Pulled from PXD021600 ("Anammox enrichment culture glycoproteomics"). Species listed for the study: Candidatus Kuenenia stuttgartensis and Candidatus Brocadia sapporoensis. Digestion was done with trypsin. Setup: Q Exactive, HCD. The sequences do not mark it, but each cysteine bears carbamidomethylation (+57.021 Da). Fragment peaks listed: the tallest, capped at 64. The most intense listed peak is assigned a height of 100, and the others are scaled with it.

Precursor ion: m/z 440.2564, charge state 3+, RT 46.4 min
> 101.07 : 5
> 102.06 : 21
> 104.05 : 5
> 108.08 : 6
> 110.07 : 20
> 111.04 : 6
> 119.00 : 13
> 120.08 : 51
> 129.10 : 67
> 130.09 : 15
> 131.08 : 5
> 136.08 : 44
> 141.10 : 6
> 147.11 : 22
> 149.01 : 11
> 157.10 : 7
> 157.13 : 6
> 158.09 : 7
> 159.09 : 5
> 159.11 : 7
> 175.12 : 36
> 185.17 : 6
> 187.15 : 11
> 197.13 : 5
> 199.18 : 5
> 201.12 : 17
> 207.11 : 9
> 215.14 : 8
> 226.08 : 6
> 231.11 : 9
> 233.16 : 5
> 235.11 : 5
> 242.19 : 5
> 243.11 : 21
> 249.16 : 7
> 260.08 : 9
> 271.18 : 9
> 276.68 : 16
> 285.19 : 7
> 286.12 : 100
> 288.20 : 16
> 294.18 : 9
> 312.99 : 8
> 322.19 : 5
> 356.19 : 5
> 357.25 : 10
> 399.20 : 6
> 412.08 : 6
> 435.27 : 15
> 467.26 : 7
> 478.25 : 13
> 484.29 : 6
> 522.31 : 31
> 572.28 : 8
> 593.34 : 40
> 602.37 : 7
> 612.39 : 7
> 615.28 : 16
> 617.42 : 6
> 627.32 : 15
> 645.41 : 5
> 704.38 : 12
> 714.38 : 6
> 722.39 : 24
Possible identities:
* IKNQLEASFIR	99%
PTMs: none
Molecular formula: C59H99N17O17
Calculated monoisotopic mass: 1317.7405 Da
Share of listed intensity explained: 32%
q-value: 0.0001
Measured neutral mass: 1317.747 Da
Residues the ladder does not order: I1-K2, N3-Q4
Fragment assignments: 120.08 -> immonium F | 593.34 -> y5+ | 175.12 -> y1+ | 522.31 -> y4+ | 722.39 -> y6+ | 102.06 -> immonium E | 288.20 -> y2+ | 435.27 -> y3+ | 704.38 -> y6-H2O+ | 271.18 -> y2-NH3+ | 467.26 -> b4-NH3+ | 158.09 -> y1-NH3+ | 484.29 -> b4+ | 242.19 -> b2+ | 101.07 -> immonium Q | 356.19 -> internal NQL